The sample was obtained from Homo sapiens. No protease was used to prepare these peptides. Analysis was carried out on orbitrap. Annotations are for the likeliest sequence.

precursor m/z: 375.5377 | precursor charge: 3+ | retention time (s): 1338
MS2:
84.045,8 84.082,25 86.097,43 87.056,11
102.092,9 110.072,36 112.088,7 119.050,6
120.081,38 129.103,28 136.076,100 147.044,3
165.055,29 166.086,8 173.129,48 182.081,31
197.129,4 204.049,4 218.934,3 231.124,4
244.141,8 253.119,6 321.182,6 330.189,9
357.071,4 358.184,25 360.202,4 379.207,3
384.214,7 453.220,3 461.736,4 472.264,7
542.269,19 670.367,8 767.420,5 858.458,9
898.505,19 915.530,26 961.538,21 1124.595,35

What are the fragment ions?
84.082 Imm-K-NH3
87.056 Imm-N
112.088 Imm-R-NH3
120.081 Imm-F
136.076 Imm-Y
182.081 y1
244.141 b2
330.189 a3
358.184 b3
384.214 y6^2+
472.264 b8^2+
542.269 y4
670.367 y5
767.420 y6
1124.595 precursor

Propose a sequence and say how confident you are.
1. RSNPKRGFY [firm, 99%]

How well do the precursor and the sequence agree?
The calculated m/z equals 375.5368; accordingly, the error equals +2.3 ppm.

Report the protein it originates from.
Disks large homolog 4 (DLG4, P78352), residues 424 to 432.

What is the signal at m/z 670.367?
The signal at m/z 670.367 corresponds to y5, namely the last 5 residues (KRGFY), charge 1+.